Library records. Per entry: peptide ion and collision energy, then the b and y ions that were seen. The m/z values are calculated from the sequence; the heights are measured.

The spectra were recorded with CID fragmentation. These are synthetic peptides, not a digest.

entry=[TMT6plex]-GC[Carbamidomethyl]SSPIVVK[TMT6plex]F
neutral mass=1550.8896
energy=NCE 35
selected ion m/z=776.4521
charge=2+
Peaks
ion 1265.713: 30 y9
ion 1105.682: 70 y8
ion 1029.560: 190 b8
ion 1018.650: 80 y7
ion 931.618: 430 y6
ion 930.492: 250 b7
ion 834.565: 30 y5
ion 831.423: 160 b6
ion 721.481: 140 y4
ion 693.913: 1000 b9(2+)
ion 622.413: 380 y3
ion 621.286: 270 b4
ion 534.254: 100 b3
ion 523.344: 250 y2
ion 447.222: 60 b2
ion 287.192: 30 b1

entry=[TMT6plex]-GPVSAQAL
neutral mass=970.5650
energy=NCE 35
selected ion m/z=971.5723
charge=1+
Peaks
ion 840.478: 820 b7
ion 769.441: 1000 b6
ion 685.388: 80 y7
ion 641.382: 350 b5
ion 570.345: 330 b4
ion 483.313: 250 b3
ion 384.244: 20 b2
ion 287.192: 30 b1

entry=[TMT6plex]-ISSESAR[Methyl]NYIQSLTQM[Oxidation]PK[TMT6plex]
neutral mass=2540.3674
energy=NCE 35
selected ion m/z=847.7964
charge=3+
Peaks
ion 1922.018: 20 b15
ion 1793.959: 20 b14
ion 1692.912: 50 b13
ion 1579.828: 30 b12
ion 1492.796: 40 b11
ion 1364.737: 70 b10
ion 1290.729: 20 y9
ion 1251.653: 20 b9
ion 1177.645: 90 y8
ion 1100.068: 140 y17(2+)
ion 1088.590: 20 b8
ion 1083.557: 40 b17(2+)
ion 1056.552: 50 y16(2+)
ion 1049.586: 80 y7
ion 1035.030: 930 b16(2+)
ion 1013.035: 50 y15(2+)
ion 974.547: 30 b7
ion 962.554: 210 y6
ion 961.513: 800 b15(2+)
ion 948.514: 140 y14(2+)
ion 904.998: 20 y13(2+)
ion 897.483: 640 b14(2+)
ion 869.480: 20 y12(2+)
ion 804.430: 370 b6
ion 790.418: 400 b12(2+)
ion 784.421: 70 y11(2+)
ion 748.422: 190 y4
ion 746.901: 440 b11(2+)
ion 733.393: 90 b5
ion 727.400: 10 y10(2+)
ion 682.872: 140 b10(2+)
ion 646.361: 160 b4
ion 645.868: 30 y9(2+)
ion 626.330: 120 b9(2+)
ion 620.364: 140 y3
ion 589.326: 20 y8(2+)
ion 544.799: 60 b8(2+)
ion 525.297: 20 y7(2+)
ion 517.318: 30 b3
ion 487.777: 60 b7(2+)
ion 481.781: 10 y6(2+)
ion 473.328: 1000 y2
ion 430.286: 60 b2
ion 376.276: 180 y1
ion 374.715: 30 y4(2+)
ion 343.254: 100 b1

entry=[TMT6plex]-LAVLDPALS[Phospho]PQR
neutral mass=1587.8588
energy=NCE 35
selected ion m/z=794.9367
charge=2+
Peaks
ion 1414.754: 30 b11
ion 1246.619: 20 y11
ion 1175.582: 10 y10
ion 1076.514: 20 y9
ion 1022.645: 40 b8
ion 963.430: 20 y8
ion 909.561: 20 b7
ion 848.403: 450 y7
ion 838.524: 10 b6
ion 751.350: 160 y6
ion 741.471: 1000 b5
ion 680.313: 50 y5
ion 626.444: 40 b4
ion 623.813: 10 y11(2+)
ion 567.229: 30 y4
ion 513.360: 50 b3
ion 414.291: 40 b2
ion 400.230: 110 y3
ion 376.179: 80 y6(2+)
ion 343.254: 40 b1

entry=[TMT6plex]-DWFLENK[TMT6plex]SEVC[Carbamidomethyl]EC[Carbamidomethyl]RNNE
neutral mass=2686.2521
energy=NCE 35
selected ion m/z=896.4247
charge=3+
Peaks
ion 1767.795: 13 y12
ion 1478.804: 13 b8
ion 1296.494: 173 y10
ion 1270.607: 27 b16(2+)
ion 1213.585: 40 b15(2+)
ion 1209.462: 107 y9
ion 1172.038: 1000 y16(2+)
ion 1156.564: 53 b14(2+)
ion 1080.420: 400 y8
ion 1078.999: 333 y15(2+)
ion 1034.514: 120 b6
ion 1005.465: 293 y14(2+)
ion 998.498: 733 b12(2+)
ion 981.351: 280 y7
ion 948.922: 133 y13(2+)
ion 933.977: 280 b11(2+)
ion 920.472: 493 b5
ion 884.401: 147 y12(2+)
ion 853.961: 907 b10(2+)
ion 827.380: 187 y11(2+)
ion 821.321: 133 y6
ion 804.427: 959 b9(2+)
ion 791.429: 280 b4
ion 739.906: 147 b8(2+)
ion 696.390: 307 b7(2+)
ion 692.278: 533 y5
ion 678.345: 293 b3
ion 532.247: 80 y4
ion 531.276: 173 b2
ion 491.179: 13 y7(2+)
ion 346.643: 40 y5(2+)
ion 345.197: 360 b1

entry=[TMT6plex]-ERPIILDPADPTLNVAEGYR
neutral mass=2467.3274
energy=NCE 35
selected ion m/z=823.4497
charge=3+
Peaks
ion 1402.696: 220 y13
ion 1349.763: 20 b10
ion 1234.736: 30 b9
ion 1147.615: 40 b19(2+)
ion 1119.579: 380 y10
ion 1066.646: 70 b7
ion 1055.568: 10 y19(2+)
ion 1037.573: 30 b17(2+)
ion 1022.527: 20 y9
ion 973.051: 30 b16(2+)
ion 951.619: 20 b6
ion 937.533: 20 b15(2+)
ion 921.479: 20 y8
ion 887.999: 20 b14(2+)
ion 872.449: 10 y16(2+)
ion 838.535: 100 b5
ion 808.395: 100 y7
ion 774.435: 30 b12(2+)
ion 759.365: 30 y14(2+)
ion 725.451: 20 b4
ion 723.911: 20 b11(2+)
ion 701.852: 40 y13(2+)
ion 694.352: 40 y6
ion 675.385: 800 b10(2+)
ion 617.871: 40 b9(2+)
ion 612.367: 10 b3
ion 595.283: 60 y5
ion 582.353: 20 b8(2+)
ion 560.293: 60 y10(2+)
ion 533.827: 1000 b7(2+)
ion 524.246: 20 y4
ion 515.314: 20 b2
ion 476.313: 40 b6(2+)
ion 419.771: 10 b5(2+)
ion 395.204: 20 y3
ion 359.213: 10 b1

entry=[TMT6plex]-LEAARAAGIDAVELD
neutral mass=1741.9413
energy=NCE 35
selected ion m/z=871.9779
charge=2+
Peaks
ion 1496.827: 30 b13
ion 1400.702: 20 y14
ion 1367.784: 50 b12
ion 1271.659: 40 y13
ion 1268.716: 30 b11
ion 1200.622: 10 y12
ion 1197.679: 40 b10
ion 1129.585: 20 y11
ion 1082.652: 40 b9
ion 969.568: 20 b8
ion 912.546: 30 b7
ion 841.509: 20 b6
ion 805.459: 490 b14(2+)
ion 770.472: 40 b5
ion 748.917: 1000 b13(2+)
ion 684.396: 190 b12(2+)
ion 636.333: 10 y13(2+)
ion 634.862: 200 b11(2+)
ion 614.371: 20 b4
ion 599.343: 700 b10(2+)
ion 543.334: 20 b3
ion 541.830: 30 b9(2+)
ion 485.288: 20 b8(2+)
ion 472.297: 40 b2
ion 343.254: 20 b1

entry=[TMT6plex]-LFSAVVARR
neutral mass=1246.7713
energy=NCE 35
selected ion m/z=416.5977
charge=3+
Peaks
ion 917.566: 60 b7
ion 846.529: 60 b6
ion 758.463: 10 y7
ion 747.460: 500 b5
ion 648.392: 1000 b4
ion 600.394: 60 y5
ion 577.355: 250 b3
ion 537.337: 970 b8(2+)
ion 501.326: 400 y4
ion 490.323: 110 b2
ion 453.269: 250 y8(2+)
ion 402.257: 450 y3
ion 379.735: 40 y7(2+)
ion 343.254: 120 b1
ion 336.219: 70 y6(2+)
ion 331.220: 60 y2
ion 300.701: 190 y5(2+)
ion 251.166: 260 y4(2+)
ion 201.632: 40 y3(2+)
ion 175.119: 550 y1

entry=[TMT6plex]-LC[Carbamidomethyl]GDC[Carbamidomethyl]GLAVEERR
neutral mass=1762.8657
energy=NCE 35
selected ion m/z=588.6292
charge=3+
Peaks
ion 1433.660: 80 b11
ion 1304.618: 30 b10
ion 1175.575: 10 b9
ion 1076.507: 40 b8
ion 1005.469: 40 b7
ion 892.385: 150 b6
ion 835.364: 20 b5
ion 795.384: 190 b12(2+)
ion 759.411: 50 y6
ion 711.317: 40 y12(2+)
ion 688.374: 30 y5
ion 675.333: 430 b4
ion 631.301: 20 y11(2+)
ion 560.306: 30 b3
ion 545.277: 1000 y9(2+)
ion 503.285: 70 b2
ion 465.262: 20 y8(2+)
ion 460.263: 20 y3
ion 436.751: 10 y7(2+)
ion 380.209: 30 y6(2+)
ion 344.690: 20 y5(2+)
ion 343.254: 40 b1
ion 331.220: 60 y2
ion 230.635: 70 y3(2+)
ion 175.119: 30 y1
ion 166.114: 40 y2(2+)

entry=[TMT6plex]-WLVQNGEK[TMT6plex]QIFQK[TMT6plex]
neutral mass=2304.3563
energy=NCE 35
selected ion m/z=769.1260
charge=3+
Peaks
ion 1541.884: 65 b9
ion 1435.867: 22 y8
ion 1378.846: 87 y7
ion 1249.803: 87 y6
ion 1056.568: 261 b7
ion 965.551: 435 b12(2+)
ion 945.564: 1000 y12(2+)
ion 927.525: 43 b6
ion 901.522: 304 b11(2+)
ion 892.545: 217 y5
ion 889.022: 782 y11(2+)
ion 870.503: 152 b5
ion 839.488: 391 y10(2+)
ion 827.988: 587 b10(2+)
ion 775.459: 87 y9(2+)
ion 771.446: 326 b9(2+)
ion 756.461: 196 b4
ion 718.437: 348 y8(2+)
ion 707.416: 391 b8(2+)
ion 689.927: 87 y7(2+)
ion 651.403: 609 y3
ion 628.402: 304 b3
ion 625.405: 565 y6(2+)
ion 529.334: 348 b2
ion 504.334: 217 y2
ion 416.250: 326 b1
ion 376.276: 609 y1

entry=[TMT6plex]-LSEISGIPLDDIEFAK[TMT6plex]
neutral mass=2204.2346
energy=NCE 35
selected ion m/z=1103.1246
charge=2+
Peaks
ion 1862.995: 30 y15
ion 1829.973: 30 b15
ion 1775.963: 10 y14
ion 1758.936: 30 b14
ion 1646.920: 60 y13
ion 1611.868: 50 b13
ion 1533.836: 130 y12
ion 1482.825: 30 b12
ion 1446.804: 90 y11
ion 1389.783: 40 y10
ion 1369.741: 130 b11
ion 1276.699: 1000 y9
ion 1254.714: 130 b10
ion 1179.646: 20 y8
ion 1139.687: 20 b9
ion 1066.562: 30 y7
ion 1026.603: 10 b8
ion 951.535: 230 y6
ion 932.001: 40 y15(2+)
ion 929.551: 790 b7
ion 836.508: 200 y5
ion 816.466: 350 b6
ion 759.445: 90 b5
ion 723.424: 50 y4
ion 672.413: 130 b4
ion 594.381: 80 y3
ion 559.329: 180 b3
ion 447.313: 40 y2
ion 430.286: 30 b2
ion 376.276: 40 y1
ion 343.254: 20 b1